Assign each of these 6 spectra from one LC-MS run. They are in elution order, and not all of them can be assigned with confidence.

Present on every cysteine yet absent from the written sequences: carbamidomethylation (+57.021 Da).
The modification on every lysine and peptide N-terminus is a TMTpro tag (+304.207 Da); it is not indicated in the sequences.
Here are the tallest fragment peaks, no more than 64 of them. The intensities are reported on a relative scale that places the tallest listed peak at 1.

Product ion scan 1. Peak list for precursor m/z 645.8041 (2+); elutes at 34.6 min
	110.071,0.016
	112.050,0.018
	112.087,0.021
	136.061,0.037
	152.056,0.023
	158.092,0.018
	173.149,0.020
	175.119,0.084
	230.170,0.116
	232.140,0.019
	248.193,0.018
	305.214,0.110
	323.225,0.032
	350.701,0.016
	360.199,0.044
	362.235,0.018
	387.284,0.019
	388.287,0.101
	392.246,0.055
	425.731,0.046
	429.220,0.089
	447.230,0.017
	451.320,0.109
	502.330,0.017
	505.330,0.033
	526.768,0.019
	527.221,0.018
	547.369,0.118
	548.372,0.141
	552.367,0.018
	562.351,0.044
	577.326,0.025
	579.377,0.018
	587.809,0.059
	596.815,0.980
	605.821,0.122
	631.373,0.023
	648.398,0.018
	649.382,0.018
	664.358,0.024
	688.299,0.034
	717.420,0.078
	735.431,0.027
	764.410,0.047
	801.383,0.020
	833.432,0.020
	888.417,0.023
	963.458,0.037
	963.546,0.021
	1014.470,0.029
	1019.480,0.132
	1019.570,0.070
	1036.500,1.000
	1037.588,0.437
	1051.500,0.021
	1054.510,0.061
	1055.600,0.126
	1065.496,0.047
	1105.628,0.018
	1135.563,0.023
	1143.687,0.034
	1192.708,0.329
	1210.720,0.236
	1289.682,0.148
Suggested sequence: SIGSDS[+79.9663]QGR
Estimated probability: 99%
Precursor mass error: -0.1 ppm | Explained intensity: 29% | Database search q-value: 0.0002 | Protein: Pericentriolar material 1 protein (Pcm1, Q9R0L6) | Location: 116-124 | Residues the ladder does not order: none
Annotated peaks: y1 = 175.119; y2 = 232.140; y3 = 360.199; b1 = 392.246; b2 = 505.330; b3 = 562.351; b4 = 649.382; b5 = 764.410; y1-NH3 = 158.092; y4-H3PO4 = 429.220; y7-H3PO4 = 688.299; y8-H3PO4 = 801.383; b4-H2O = 631.373; b6-H3PO4 = 833.432; precursor-H3PO4²⁺ = 596.815; imm R-NH3 = 112.087; whole tag = 305.214

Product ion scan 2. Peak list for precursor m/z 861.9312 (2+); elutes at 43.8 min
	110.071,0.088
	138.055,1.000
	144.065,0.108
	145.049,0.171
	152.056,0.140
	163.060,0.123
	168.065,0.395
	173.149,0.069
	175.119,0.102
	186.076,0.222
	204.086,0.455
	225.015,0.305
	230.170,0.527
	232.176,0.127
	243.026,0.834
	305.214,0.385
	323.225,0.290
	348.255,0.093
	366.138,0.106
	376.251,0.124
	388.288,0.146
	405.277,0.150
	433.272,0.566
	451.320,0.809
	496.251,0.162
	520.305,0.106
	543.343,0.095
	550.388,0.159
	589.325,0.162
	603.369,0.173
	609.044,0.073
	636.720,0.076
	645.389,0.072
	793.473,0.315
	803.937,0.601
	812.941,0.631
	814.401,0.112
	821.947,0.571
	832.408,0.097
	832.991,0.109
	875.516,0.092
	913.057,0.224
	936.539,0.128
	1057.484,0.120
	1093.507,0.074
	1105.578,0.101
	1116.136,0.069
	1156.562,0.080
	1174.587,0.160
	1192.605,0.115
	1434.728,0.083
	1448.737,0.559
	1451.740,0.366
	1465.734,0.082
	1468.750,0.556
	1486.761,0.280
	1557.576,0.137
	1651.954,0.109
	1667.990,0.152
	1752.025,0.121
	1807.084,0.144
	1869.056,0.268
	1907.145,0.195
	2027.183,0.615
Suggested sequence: QSS[+79.9663]QDNEVK
Estimated probability: 98%
Precursor mass error: -0.2 ppm | Explained intensity: 23% | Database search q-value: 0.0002 | Protein: Peptidyl-prolyl cis-trans isomerase G (Ppig, A2AR02) | Location: 692-700 | Residues the ladder does not order: S3-D5, N6-E7
Annotated peaks: y1 = 451.320; y2 = 550.388; y4 = 793.473; b1 = 433.272; b2 = 520.305; y7-H3PO4 = 1105.578; y8-H3PO4 = 1192.605; b3-H3PO4 = 589.325; b5-H3PO4 = 832.408; a1 = 405.277; precursor-H3PO4²⁺ = 812.941; whole tag = 305.214

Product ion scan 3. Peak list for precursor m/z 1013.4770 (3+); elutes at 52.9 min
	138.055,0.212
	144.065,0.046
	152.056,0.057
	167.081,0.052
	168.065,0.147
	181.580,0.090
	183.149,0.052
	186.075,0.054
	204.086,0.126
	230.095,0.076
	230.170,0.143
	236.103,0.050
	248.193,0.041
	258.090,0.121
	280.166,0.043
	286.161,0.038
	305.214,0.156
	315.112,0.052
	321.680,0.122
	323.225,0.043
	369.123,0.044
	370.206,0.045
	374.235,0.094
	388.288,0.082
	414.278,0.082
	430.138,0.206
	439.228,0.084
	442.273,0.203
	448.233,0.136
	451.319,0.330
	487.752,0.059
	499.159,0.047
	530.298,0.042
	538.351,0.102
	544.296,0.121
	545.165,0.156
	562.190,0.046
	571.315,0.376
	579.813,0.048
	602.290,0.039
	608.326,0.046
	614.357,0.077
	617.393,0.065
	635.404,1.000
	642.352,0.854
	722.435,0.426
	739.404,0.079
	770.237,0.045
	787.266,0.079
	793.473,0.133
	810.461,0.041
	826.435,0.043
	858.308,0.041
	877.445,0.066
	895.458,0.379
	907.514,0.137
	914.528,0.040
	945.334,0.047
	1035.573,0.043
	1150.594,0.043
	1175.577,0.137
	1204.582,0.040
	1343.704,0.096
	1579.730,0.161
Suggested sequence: HEAPSS[+79.9663]PLAGQPCGDDQNASPSK
Estimated probability: 98%
Precursor mass error: -0.2 ppm | Explained intensity: 69% | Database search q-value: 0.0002 | Protein: Nuclear receptor corepressor 1 (Ncor1, Q5RIM6) | Location: 154-176 | Residues the ladder does not order: S6-L8, A9-Q11, P12-D15
Annotated peaks: y1 = 451.319; y2 = 538.351; y3 = 635.404; y4 = 722.435; y5 = 793.473; y6 = 907.514; y7 = 1035.573; y8 = 1150.594; y12 = 1579.730; b1 = 442.273; b2 = 571.315; b2²⁺ = 286.161; b3 = 642.352; b3²⁺ = 321.680; b4 = 739.404; b4²⁺ = 370.206; b5 = 826.435; b8²⁺ = 602.290; y3-H2O = 617.393; b6-H3PO4 = 895.458; b6-H3PO4²⁺ = 448.233; a1 = 414.278; a3 = 614.357; internal PC-CO = 230.095; internal PC = 258.090; internal PCG = 315.112; internal PCGD = 430.138; internal PCGDD = 545.165; whole tag = 305.214

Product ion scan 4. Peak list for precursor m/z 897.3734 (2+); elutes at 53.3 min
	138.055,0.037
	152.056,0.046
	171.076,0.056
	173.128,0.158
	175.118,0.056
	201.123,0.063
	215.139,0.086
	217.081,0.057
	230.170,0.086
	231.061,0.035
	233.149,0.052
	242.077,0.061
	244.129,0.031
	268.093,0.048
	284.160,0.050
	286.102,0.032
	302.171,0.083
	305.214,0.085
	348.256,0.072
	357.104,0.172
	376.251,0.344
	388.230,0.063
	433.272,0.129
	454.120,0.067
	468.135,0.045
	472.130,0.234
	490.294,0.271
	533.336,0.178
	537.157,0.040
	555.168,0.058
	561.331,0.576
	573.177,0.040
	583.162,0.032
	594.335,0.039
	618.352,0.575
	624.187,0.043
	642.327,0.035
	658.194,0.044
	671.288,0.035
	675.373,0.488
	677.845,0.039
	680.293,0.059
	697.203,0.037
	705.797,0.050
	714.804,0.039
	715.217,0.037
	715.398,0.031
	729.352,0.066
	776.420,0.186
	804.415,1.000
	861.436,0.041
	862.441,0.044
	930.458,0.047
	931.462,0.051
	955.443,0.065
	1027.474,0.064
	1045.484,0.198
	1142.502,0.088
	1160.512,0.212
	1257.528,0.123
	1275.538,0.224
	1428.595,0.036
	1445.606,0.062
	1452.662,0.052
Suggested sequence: AGGAGGEGS[+79.9663]DDDTSLT
Estimated probability: 99%
Precursor mass error: -0.1 ppm | Explained intensity: 70% | Protein: START domain-containing protein 10 (Stard10, Q9JMD3) | Location: 276-291 | Residues the ladder does not order: S9-S14, L15-T16
Annotated peaks: y2 = 233.149; b1 = 376.251; b2 = 433.272; b3 = 490.294; b4 = 561.331; b5 = 618.352; b6 = 675.373; b7 = 804.415; b8 = 861.436; y2-H2O = 215.139; y3-H2O = 302.171; b9-H3PO4 = 930.458; b10-H3PO4 = 1045.484; b11-H3PO4 = 1160.512; b12-H3PO4 = 1275.538; a1 = 348.256; a4 = 533.336; a7 = 776.420; internal SL-CO = 173.128; internal SL = 201.123; internal DT = 217.081; internal DD = 231.061; whole tag = 305.214; b8 M+1 = 862.441; b9-H3PO4 M+1 = 931.462

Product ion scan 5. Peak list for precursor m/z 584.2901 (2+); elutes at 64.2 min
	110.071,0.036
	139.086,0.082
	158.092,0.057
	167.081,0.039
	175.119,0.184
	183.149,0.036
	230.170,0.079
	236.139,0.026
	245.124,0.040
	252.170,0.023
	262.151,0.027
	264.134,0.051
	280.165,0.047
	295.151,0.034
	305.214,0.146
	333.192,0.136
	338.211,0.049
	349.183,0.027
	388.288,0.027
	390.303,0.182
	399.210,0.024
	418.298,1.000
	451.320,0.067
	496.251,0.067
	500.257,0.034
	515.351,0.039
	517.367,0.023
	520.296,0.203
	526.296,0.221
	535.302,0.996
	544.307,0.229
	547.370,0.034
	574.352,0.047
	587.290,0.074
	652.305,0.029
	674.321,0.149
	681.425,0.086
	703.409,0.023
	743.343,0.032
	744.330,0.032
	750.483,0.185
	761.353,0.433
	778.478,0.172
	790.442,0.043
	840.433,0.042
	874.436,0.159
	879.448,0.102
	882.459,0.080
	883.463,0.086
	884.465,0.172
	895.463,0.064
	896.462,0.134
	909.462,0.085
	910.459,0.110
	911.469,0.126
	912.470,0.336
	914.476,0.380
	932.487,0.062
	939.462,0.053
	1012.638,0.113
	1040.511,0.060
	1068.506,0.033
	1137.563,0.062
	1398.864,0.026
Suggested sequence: LSS[+79.9663]FSSR
Estimated probability: 75%
Runners-up: LS[+79.9663]SFSSR [20%]
Protein: Arf-GAP with SH3 domain, ANK repeat and PH domain-containing protein 1 (Asap1, Q9QWY8) | Location: 8-14
Annotated peaks for the leading candidate: y1 = 175.119; y2 = 262.151; y3 = 349.183; y4 = 496.251; b1 = 418.298; y1-NH3 = 158.092; y2-NH3 = 245.124; y6-H3PO4 = 652.305; b3-H3PO4 = 574.352; a1 = 390.303; precursor-H3PO4²⁺ = 535.302; whole tag = 305.214

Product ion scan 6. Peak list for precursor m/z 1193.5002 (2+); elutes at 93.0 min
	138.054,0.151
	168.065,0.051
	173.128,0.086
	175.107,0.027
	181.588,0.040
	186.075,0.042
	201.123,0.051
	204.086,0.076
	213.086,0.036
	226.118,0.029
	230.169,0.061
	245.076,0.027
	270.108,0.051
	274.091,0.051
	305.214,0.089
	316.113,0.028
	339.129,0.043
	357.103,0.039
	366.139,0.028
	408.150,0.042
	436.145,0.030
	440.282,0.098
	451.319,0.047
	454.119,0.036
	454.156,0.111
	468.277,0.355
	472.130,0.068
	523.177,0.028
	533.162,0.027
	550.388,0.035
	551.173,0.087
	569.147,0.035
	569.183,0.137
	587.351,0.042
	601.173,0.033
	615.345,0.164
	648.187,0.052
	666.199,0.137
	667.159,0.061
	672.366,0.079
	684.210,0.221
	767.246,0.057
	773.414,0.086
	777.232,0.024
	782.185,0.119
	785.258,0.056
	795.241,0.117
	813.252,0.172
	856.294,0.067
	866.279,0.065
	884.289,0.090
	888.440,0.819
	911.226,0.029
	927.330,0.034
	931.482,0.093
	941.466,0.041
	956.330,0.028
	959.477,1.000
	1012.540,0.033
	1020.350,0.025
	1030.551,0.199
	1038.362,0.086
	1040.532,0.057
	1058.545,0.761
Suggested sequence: YFGTDAVPDGS[+79.9663]DDDEAATVG
Estimated probability: 70%
Runners-up: YFGTDAVPDGSDDDEAAT[+79.9663]VG [15%]
Protein: Uridine-cytidine kinase-like 1 (Uckl1, Q91YL3) | Location: 529-548
Annotated peaks for the leading candidate: y2 = 175.107; b1 = 468.277; b2 = 615.345; b3 = 672.366; b4 = 773.414; b5 = 888.440; b6 = 959.477; b7 = 1058.545; b6-H2O = 941.466; b7-H2O = 1040.532; a1 = 440.282; a2 = 587.351; a6 = 931.482; a7 = 1030.551; internal TV-CO = 173.128; internal TV = 201.123; internal PD = 213.086; internal DE = 245.076; internal PDG = 270.108; internal DEA = 316.113; internal PDGS[+79.9663]DD = 667.159; whole tag = 305.214

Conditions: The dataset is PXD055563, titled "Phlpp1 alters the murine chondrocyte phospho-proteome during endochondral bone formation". Sample species: Mus musculus. Sample conditions: material: chondrocytes; extract: phosphopeptide enriched (Fe-NTA); fraction: 11. Cleavage enzyme: trypsin. Instrument: Orbitrap Fusion Lumos.